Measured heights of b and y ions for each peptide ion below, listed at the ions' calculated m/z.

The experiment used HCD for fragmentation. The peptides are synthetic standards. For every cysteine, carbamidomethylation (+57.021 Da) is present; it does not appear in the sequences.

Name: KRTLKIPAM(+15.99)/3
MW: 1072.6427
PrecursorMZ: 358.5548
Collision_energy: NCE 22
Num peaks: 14
166.053 901 y1
237.090 103 y2
314.219 58 b5++
334.143 164 y3
370.761 135 b6++
419.287 89 b7++
447.227 48 y4
454.806 999 b8++
473.281 89 y8++
499.335 34 b4
575.322 57 y5
627.430 49 b5
740.514 109 b6
789.454 24 y7

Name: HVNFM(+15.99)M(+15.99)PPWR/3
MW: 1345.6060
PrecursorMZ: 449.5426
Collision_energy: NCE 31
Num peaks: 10
175.119 248 y1
237.135 147 b2
278.156 130 y4++
323.144 198 b5++
351.178 155 b3
458.251 331 y3
498.246 706 b4
555.304 999 y4
645.281 238 b5
702.339 146 y5

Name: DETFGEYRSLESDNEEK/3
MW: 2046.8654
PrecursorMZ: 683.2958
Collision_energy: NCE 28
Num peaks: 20
147.113 40 y1
245.077 404 b2
276.155 58 y2
346.124 168 b3
361.154 3 y6++
493.193 5 b4
519.241 53 y4
603.784 29 y10++
634.268 17 y5
685.315 192 y11++
721.300 77 y6
749.836 77 y12++
778.347 999 y13++
850.342 83 y7
851.881 708 y14++
902.405 818 y15++
963.427 18 y8
1050.459 17 y9
1085.453 12 b9
1529.639 4 b13

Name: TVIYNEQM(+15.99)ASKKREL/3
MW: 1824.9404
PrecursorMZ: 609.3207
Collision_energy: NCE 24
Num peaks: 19
201.123 474 b2
314.207 102 b3
337.221 1 y5++
380.737 2 y6++
416.256 3 y7++
417.246 5 y3
477.271 14 b4
489.774 4 y8++
545.341 3 y4
553.803 18 y9++
591.314 3 b5
618.324 38 y10++
675.346 190 y11++
720.356 1 b6
756.877 517 y12++
760.468 2 y6
813.419 999 y13++
862.954 11 y14++
1106.599 1 y9

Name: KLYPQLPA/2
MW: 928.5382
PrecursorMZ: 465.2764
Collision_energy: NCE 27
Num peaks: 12
187.108 999 y2
242.186 15 b2
300.192 53 y3
315.684 41 b5++
372.226 7 b6++
405.250 107 b3
420.753 3 b7++
428.250 3 y4
525.303 62 y5
630.361 173 b5
688.366 11 y6
743.445 531 b6

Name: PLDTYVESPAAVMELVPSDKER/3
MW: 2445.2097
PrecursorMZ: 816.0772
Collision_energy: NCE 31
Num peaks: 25
175.119 98 y1
211.144 150 b2
326.171 260 b3
366.188 108 y6++
427.219 79 b4
432.257 97 y3
590.282 85 b5
634.315 39 y5
689.350 120 b6
731.368 999 y6
771.403 115 y14++
814.919 79 y15++
818.393 90 b7
830.437 283 y7
879.441 126 y16++
905.425 89 b8
928.975 150 y17++
943.521 180 y8
1010.506 80 y18++
1072.563 159 y9
1118.544 98 y20++
1144.552 136 b11
1203.604 216 y10
1243.620 75 b12
1541.799 53 y14

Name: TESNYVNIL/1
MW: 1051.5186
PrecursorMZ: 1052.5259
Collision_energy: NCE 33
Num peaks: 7
231.098 707 b2
245.186 65 y2
318.130 185 b3
432.173 397 b4
595.236 999 b5
694.304 212 b6
921.431 95 b8

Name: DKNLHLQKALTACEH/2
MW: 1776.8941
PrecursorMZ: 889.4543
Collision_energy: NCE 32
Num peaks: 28
156.077 999 y1
244.129 103 b2
285.119 170 y2
358.172 121 b3
445.150 313 y3
471.256 124 b4
516.187 251 y4
581.341 50 b10++
608.315 341 b5
617.235 292 y5
654.330 158 y11++
710.872 67 y12++
721.399 308 b6
730.319 149 y6
747.398 57 b13++
767.893 104 y13++
801.356 177 y7
811.920 129 b14++
831.941 192 y14++
849.458 147 b7
929.451 183 y8
977.553 139 b8
1048.590 104 b9
1057.510 146 y9
1161.674 104 b10
1170.594 213 y10
1307.652 166 y11
1333.759 54 b12

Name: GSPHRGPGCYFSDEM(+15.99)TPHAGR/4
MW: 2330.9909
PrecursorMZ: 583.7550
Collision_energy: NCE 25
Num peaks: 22
145.061 220 b2
220.622 45 y4++
232.140 54 y2
269.148 299 y5++
303.178 81 y3
393.190 88 y7++
421.852 70 y11+++
453.704 249 b9++
457.711 143 y8++
515.225 125 y9++
535.235 372 b10++
537.289 632 y5
558.741 624 y10++
608.769 218 b11++
632.275 504 y11++
651.949 279 y17+++
652.285 246 b12++
697.635 427 y18+++
709.799 189 b13++
713.806 201 y12++
729.986 999 y19+++
774.320 147 b14++

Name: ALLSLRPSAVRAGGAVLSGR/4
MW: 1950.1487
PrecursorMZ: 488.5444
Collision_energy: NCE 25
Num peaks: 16
175.119 6 y1
185.128 70 b2
298.213 8 b3
319.172 7 y3
432.257 5 y4
485.283 9 y15+++
507.307 5 b16+++
522.978 43 y16+++
531.325 2 y5
551.988 346 y17+++
589.683 999 y18+++
627.378 50 y19+++
649.370 15 y14++
710.923 8 b15++
716.405 2 y8
760.457 8 b16++

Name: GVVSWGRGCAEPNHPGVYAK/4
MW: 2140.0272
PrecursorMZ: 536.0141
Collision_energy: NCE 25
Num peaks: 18
147.113 59 y1
157.097 114 b2
256.166 61 b3
317.682 32 y6++
343.198 18 b4
443.233 22 y8++
491.759 106 y9++
529.277 33 b5
538.260 169 y15+++
600.286 258 y16+++
629.297 999 y17+++
634.356 79 y6
662.320 494 y18+++
695.343 28 y19+++
754.347 33 b14++
771.415 27 y7
943.442 28 y17++
982.510 30 y9

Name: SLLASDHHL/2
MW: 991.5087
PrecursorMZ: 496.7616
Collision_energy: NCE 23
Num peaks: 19
132.102 12 y1
201.123 787 b2
269.161 42 y2
304.643 12 y5++
314.207 394 b3
340.162 55 y6++
385.245 118 b4
396.704 995 y7++
406.220 107 y3
431.214 52 b8++
453.246 95 y8++
472.277 13 b5
521.247 74 y4
587.304 9 b6
608.279 490 y5
679.316 999 y6
724.362 13 b7
792.400 982 y7
861.421 30 b8